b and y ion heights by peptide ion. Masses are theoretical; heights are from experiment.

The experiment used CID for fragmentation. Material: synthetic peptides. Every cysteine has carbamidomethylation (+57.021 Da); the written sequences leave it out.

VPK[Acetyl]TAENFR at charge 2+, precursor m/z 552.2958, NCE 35
322.187 1 y2
367.234 10 b3
436.230 3 y3
454.235 8 y7^2
468.282 2 b4
502.762 100 y8^2
539.319 1 b5
565.273 3 y4
636.310 9 y5
668.361 1 b6
737.358 18 y6
907.463 10 y7
1004.516 1 y8

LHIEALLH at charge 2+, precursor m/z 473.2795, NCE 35
156.077 38 y1
227.145 5 y4^2
247.142 3 b4^2
251.150 79 b2
269.161 9 y2
348.208 2 y6^2
364.234 28 b3
382.245 4 y3
395.745 2 b7^2
416.737 56 y7^2
453.282 21 y4
493.277 4 b4
564.314 9 b5
582.325 28 y5
677.398 15 b6
695.409 100 y6
790.482 31 b7
832.468 1 y7

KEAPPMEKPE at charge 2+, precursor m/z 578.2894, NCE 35
245.113 58 y2
258.145 1 b2
329.182 30 b3
373.208 5 y3
414.202 17 y7^2
426.235 3 b4
449.721 5 y8^2
456.236 3 b8^2
502.251 24 y4
504.763 15 b9^2
514.242 11 y9^2
523.287 3 b5
654.328 20 b6
730.344 19 y6
783.371 34 b7
827.397 100 y7
898.434 37 y8
911.466 77 b8
1027.476 34 y9

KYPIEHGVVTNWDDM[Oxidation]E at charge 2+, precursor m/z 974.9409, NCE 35
292.166 2 b2
295.096 3 y2
410.123 5 y3
502.302 3 b4
512.285 3 b9^2
525.150 6 y4
619.830 1 b11^2
631.345 7 b5
711.229 15 y5
712.870 11 b12^2
724.293 3 y12^2
768.404 13 b6
770.383 15 b13^2
780.835 10 y13^2
825.425 28 b7
827.897 87 b14^2
829.362 21 y14^2
901.414 100 b15^2
910.893 45 y15^2
924.494 33 b8
926.320 23 y7
1023.562 34 b9
1025.388 12 y8
1124.610 10 b10
1181.478 10 y10
1238.653 17 b11
1318.537 12 y11
1424.732 15 b12
1447.579 7 y12
1539.759 8 b13
1560.663 1 y13
1654.786 9 b14
1657.716 13 y14

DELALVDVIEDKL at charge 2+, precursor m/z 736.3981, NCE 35
245.077 14 b2
260.197 5 y2
358.161 22 b3
375.224 13 y3
429.198 34 b4
504.266 42 y4
542.282 53 b5
614.363 19 y11^2
617.350 30 y5
641.350 100 b6
670.851 62 b12^2
678.885 4 y12^2
716.419 15 y6
756.377 13 b7
831.446 77 y7
855.446 47 b8
930.514 67 y8
968.530 61 b9
1043.598 54 y9
1097.573 25 b10
1114.635 29 y10
1212.599 18 b11
1227.719 9 y11
1340.694 17 b12

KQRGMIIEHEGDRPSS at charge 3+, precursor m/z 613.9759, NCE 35
193.082 1 y2
290.135 10 y3
301.166 3 b5^2
357.708 26 b6^2
413.262 5 b3
414.250 14 b7^2
442.696 83 y8^2
446.236 29 y4
470.283 6 b4
478.771 23 b8^2
507.218 9 y9^2
547.300 64 b9^2
561.263 14 y5
563.760 65 y10^2
601.324 10 b5
618.284 51 y6
620.302 7 y11^2
640.332 10 b11^2
697.846 18 b12^2
714.408 27 b6
747.327 100 y7
775.896 31 b13^2
792.383 10 y14^2
824.423 13 b14^2
827.492 28 b7
856.413 22 y15^2
867.939 7 b15^2
884.386 44 y8
956.535 53 b8
1013.428 15 y9
1126.512 3 y10